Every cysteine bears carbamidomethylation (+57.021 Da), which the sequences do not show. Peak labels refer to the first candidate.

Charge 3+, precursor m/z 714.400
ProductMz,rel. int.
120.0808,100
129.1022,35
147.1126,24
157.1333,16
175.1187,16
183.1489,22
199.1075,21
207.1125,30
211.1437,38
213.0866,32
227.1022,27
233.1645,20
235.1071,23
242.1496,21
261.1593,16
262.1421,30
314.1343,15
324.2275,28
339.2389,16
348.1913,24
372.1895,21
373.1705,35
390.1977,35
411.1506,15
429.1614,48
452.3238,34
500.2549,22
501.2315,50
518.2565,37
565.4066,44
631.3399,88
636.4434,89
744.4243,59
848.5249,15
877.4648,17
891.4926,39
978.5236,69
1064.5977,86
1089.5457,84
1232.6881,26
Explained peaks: 120.0808 F immonium; 129.1022 y1-18; 147.1126 y1; 183.1489 int PL-28; 207.1125 int SF-28; 211.1437 int PL; 213.0866 int PD; 233.1645 int FL-28; 235.1071 int SF; 242.1496 int LQ; 261.1593 int FL; 262.1421 y2; 314.1343 int PDT; 324.2275 int PLI; 339.2389 b3; 348.1913 int SFL; 372.1895 y3-18; 373.1705 y3-17; 390.1977 y3; 429.1614 int PDTD; 452.3238 b4; 501.2315 y4-17; 518.2565 y4; 565.4066 b5; 631.3399 y5; 636.4434 b6; 744.4243 y6; 848.5249 b8; 891.4926 y7; 978.5236 y8; 1064.5977 b10; 1232.6881 b12-18
Top hit: KPLIIAPDTDVSFLLQQDK 99%
Modified residues: none | Formula: C98H161N23O30 | Explained intensity: 85% | Species: Spodoptera frugiperda | Observed mass: 2140.178 Da | Residues whose order the peaks leave open: K1-L3, P7-D8, T9-D10

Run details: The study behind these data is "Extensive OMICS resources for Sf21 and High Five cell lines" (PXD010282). The study covers Spodoptera frugiperda and Trichoplusia ni. Sample details: strain: Sf21; material: cells; extract: tryptic peptides, high pH reversed-phase prefractionated; method: MaxQuant Andromeda peak list, HCD FTMS. Peptides were generated by digestion with trypsin. The software merged each recognised isotope cluster into one peak at charge 1.